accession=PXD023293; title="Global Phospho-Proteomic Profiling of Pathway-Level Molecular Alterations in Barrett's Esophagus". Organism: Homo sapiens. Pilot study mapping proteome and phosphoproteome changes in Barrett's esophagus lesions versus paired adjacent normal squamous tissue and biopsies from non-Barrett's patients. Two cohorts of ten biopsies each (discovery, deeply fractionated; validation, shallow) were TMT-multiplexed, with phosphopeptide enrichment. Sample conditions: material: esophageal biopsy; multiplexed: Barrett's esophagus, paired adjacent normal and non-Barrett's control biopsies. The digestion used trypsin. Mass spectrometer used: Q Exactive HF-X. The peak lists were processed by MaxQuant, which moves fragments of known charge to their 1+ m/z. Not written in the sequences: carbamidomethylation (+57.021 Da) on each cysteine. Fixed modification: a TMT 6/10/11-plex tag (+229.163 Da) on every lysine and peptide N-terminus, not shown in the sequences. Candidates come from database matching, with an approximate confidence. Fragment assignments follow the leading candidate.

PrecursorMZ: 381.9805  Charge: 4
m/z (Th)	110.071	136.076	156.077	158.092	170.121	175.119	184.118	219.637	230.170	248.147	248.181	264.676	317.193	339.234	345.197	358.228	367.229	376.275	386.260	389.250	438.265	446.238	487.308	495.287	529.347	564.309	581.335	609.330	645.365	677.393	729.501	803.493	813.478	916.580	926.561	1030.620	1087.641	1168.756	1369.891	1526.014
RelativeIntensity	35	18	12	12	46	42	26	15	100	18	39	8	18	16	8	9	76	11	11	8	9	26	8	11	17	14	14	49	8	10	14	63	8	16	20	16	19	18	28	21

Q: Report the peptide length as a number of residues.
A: It has 10 residues.

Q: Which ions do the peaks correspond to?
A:
175.119: y1
317.193: y3
446.238: y4
803.493: y5
916.580: y6
1030.620: y7
1087.641: y8
367.229: b1
184.118: b1(2+)
438.265: b2
219.637: b2(2+)
495.287: b3
248.147: b3(2+)
609.330: b4
158.092: y1-NH3
339.234: a1
581.335: a4
487.308: KE internal
110.071: immonium H
230.170: whole tag

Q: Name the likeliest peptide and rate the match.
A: HAGNIKEAAR
Posterior probability: 0.99

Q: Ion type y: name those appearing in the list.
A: y1, y3, y4, y5, y6, y7 and y8.

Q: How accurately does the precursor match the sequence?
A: Theory gives m/z 381.9807; the error is then -0.6 ppm.

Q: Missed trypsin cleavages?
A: 1 left uncut: after K6.

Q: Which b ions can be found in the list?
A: b1, b2, b3 and b4.